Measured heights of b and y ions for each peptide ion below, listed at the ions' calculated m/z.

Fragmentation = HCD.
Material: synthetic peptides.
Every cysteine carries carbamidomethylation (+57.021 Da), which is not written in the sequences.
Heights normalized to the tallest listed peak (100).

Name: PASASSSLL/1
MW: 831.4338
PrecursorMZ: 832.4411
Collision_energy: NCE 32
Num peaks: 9
169.097 52 b2
245.186 11 y2
256.129 100 b3
327.166 80 b4
414.198 70 b5
501.230 23 b6
588.262 35 b7
664.351 5 y7
701.346 21 b8

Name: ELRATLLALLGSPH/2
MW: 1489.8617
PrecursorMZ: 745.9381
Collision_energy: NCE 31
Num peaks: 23
156.077 21 y1
253.130 100 y2
340.162 7 y3
397.183 17 y4
399.235 3 b3
434.766 6 b8 2+
491.308 8 b9 2+
510.267 10 y5
547.850 3 b10 2+
576.361 2 b11 2+
623.351 5 y6
681.417 13 y13 2+
684.404 2 b6
694.388 4 y7
797.488 5 b7
807.472 2 y8
868.525 13 b8
981.609 16 b9
1092.641 1 y11
1094.693 13 b10
1151.715 9 b11
1238.747 47 b12
1335.799 1 b13

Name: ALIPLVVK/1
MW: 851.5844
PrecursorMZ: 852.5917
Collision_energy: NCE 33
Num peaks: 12
147.113 6 y1
185.128 10 b2
246.181 11 y2
298.213 9 b3
345.250 15 y3
395.265 13 b4
458.334 2 y4
508.349 8 b5
555.386 100 y5
607.418 11 b6
668.471 6 y6
706.486 3 b7

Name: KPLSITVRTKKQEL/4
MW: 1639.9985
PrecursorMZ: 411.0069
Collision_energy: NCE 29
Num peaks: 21
132.102 9 y1
226.155 10 b2
261.145 1 y2
339.239 9 b3
368.224 8 y9 3+
389.203 4 y3
426.271 41 b4
434.930 2 y11 3+
451.775 3 y7 2+
472.624 2 y12 3+
501.309 20 y8 2+
503.975 3 b13 3+
504.975 49 y13 3+
517.298 4 y4
539.355 9 b5
551.833 100 y9 2+
608.375 13 y10 2+
651.891 59 y11 2+
708.433 22 y12 2+
902.542 1 y7
1102.658 2 y9

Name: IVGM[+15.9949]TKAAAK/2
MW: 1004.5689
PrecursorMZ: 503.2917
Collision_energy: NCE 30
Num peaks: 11
147.113 47 y1
213.160 65 b2
218.150 9 y2
270.181 8 b3
289.187 6 y3
368.705 6 y7 2+
397.215 59 y8 2+
446.750 57 y9 2+
488.319 8 y5
589.367 6 y6
793.424 100 y8

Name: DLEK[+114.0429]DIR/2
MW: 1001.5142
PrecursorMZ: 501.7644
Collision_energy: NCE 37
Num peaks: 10
175.119 21 y1
229.118 18 b2
288.203 100 y2
358.161 4 b3
403.230 20 y3
444.251 1 y6 2+
600.299 1 b4
645.368 30 y4
774.410 52 y5
887.495 1 y6

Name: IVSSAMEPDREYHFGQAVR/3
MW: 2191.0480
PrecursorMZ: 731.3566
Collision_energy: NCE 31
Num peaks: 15
175.119 4 y1
213.160 13 b2
300.192 2 b3
407.720 2 y7 2+
530.305 3 y5
631.823 11 y10 2+
677.373 4 y6
737.863 16 y12 2+
802.384 5 y13 2+
814.432 1 y7
867.904 14 y14 2+
903.423 9 y15 2+
946.939 15 y16 2+
990.455 100 y17 2+
1039.989 16 y18 2+

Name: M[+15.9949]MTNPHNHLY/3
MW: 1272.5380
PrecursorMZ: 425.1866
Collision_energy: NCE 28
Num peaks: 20
182.081 100 y1
279.083 11 b2
295.165 38 y2
342.167 10 y5 2+
380.131 3 b3
390.693 75 y6 2+
421.668 20 b7 2+
432.224 7 y3
447.714 20 y7 2+
490.197 31 b8 2+
494.174 3 b4
498.238 54 y8 2+
546.267 23 y4
546.739 13 b9 2+
563.759 25 y9 2+
683.326 13 y5
780.379 36 y6
842.328 15 b7
894.422 3 y7
979.387 3 b8

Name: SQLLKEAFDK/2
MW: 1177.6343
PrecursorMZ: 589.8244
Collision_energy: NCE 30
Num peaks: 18
147.113 26 y1
216.098 100 b2
262.140 17 y2
329.182 44 b3
409.208 8 y3
425.737 2 y7 2+
442.266 9 b4
480.245 16 y4
482.279 20 y8 2+
546.308 11 y9 2+
609.288 23 y5
699.404 5 b6
737.383 45 y6
770.441 8 b7
850.467 51 y7
917.509 6 b8
963.551 62 y8
1032.536 12 b9